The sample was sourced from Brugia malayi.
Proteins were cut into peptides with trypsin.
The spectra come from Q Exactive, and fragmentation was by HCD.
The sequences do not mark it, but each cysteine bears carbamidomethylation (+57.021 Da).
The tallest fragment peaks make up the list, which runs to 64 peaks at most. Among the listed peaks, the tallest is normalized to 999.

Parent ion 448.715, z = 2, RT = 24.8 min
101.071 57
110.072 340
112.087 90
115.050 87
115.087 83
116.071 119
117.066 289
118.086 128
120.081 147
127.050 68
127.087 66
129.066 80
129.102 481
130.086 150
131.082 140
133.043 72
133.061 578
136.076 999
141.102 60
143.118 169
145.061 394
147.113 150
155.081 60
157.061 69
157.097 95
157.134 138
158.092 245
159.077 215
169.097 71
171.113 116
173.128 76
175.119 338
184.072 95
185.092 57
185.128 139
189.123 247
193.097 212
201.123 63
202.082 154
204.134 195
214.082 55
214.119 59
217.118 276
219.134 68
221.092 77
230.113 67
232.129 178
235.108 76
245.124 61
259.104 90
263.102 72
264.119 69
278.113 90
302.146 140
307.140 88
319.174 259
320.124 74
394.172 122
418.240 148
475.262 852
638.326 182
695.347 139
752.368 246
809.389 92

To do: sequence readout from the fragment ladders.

A neutral mass of 895.415 Da follows from the precursor at m/z 448.715 with charge 2+.

From a start of water plus a proton (19.018), the y ions read from the C-terminal end:
y1 175.119: +156.101 = R
y3 319.174: +144.055 = maybe G + S; order not shown
y4 418.240: +99.066 = V
y5 475.262: +57.022 = G
y6 638.326: +163.064 = Y
y7 695.347: +57.021 = G
y8 752.368: +57.021 = G
y9 809.389: +57.021 = G
Delta (MH+ - last y): 87.03 = S

The b-ion series, read from the N-terminus, with a start of 1.007 (one proton):
b2 145.061: +144.054 = maybe G + S; order not shown
b3 202.082: +57.021 = G
b4 259.104: +57.022 = G

What the steps support is SGGGYGV[144.055]R; they leave the rest open.

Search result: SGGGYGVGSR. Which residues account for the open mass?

144.055: GS, 144.053 by calculation
The peptide's calculated mass is 895.415 Da.

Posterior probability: 0.99
What each peak is: [(112.087, "imm(R-NH3)"), (115.050, "internal GG"), (117.066, "a2+"), (127.050, "b2-H2O+"), (129.102, "internal GV-CO"), (136.076, "imm(Y)"), (145.061, "b2+"), (157.097, "internal GV"), (158.092, "y1-NH3+"), (175.119, "y1+"), (184.072, "b3-H2O+"), (193.097, "internal GY-CO"), (202.082, "b3+"), (214.119, "internal GVG"), (221.092, "internal GY"), (245.124, "y2-NH3+"), (259.104, "b4+"), (278.113, "internal GGY"), (302.146, "y3-NH3+"), (319.174, "y3+"), (418.240, "y4+"), (475.262, "y5+"), (638.326, "y6+"), (695.347, "y7+"), (752.368, "y8+"), (809.389, "y9+")]